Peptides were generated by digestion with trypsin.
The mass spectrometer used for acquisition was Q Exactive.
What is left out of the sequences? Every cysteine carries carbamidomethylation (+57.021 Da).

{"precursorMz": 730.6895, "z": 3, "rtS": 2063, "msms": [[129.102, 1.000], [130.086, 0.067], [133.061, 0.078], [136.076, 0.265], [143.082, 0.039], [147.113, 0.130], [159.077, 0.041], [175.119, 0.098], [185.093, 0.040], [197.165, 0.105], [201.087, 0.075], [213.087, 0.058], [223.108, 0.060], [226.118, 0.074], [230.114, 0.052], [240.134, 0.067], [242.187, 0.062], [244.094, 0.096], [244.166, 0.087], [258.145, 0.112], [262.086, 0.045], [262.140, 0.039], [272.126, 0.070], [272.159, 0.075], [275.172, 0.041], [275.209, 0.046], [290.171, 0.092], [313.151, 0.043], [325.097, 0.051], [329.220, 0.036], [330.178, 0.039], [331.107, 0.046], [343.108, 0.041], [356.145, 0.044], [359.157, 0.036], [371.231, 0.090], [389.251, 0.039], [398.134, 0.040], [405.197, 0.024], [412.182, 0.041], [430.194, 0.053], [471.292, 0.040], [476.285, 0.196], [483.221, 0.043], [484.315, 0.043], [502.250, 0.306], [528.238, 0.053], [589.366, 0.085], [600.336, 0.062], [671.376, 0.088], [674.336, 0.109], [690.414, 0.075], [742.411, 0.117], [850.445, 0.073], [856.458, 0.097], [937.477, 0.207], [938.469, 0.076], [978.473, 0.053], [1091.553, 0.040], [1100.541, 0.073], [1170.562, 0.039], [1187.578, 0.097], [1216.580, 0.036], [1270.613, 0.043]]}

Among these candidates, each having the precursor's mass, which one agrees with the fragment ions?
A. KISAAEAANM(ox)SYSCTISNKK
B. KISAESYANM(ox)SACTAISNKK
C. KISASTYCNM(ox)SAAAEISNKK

Final answer: A, KISAAEAANM(ox)SYSCTISNKK. Compare the matched b and y ions: 18 for A, 8 for B and 7 for C.

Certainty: 0.99
Annotation:
- y1-H2O+, 129.10
- y1-NH3+, 130.09
- immonium Y, 136.08
- y1+, 147.11
- internal SAA, 230.11
- b2+, 242.19
- internal AAE, 272.13
- internal ISA, 272.16
- y2+, 275.21
- b3+, 329.22
- internal SNK, 330.18
- internal SAAE, 359.16
- y3+, 389.25
- b5+, 471.29
- y4+, 476.29
- b10++, 502.25
- y5+, 589.37
- b6+, 600.34
- b7+, 671.38
- y6+, 690.41
- b8+, 742.41
- y7+, 850.45
- b9+, 856.46
- y8+, 937.48
- y9+, 1100.54
- y10-NH3+, 1170.56
- y10+, 1187.58
- y11-CH4SO+, 1270.61
Another precursor seems to contribute: LKEISSESEAQLK [z=2] - b3+ 371.23, b4+ 484.32, y9+ 978.47, y10+ 1091.55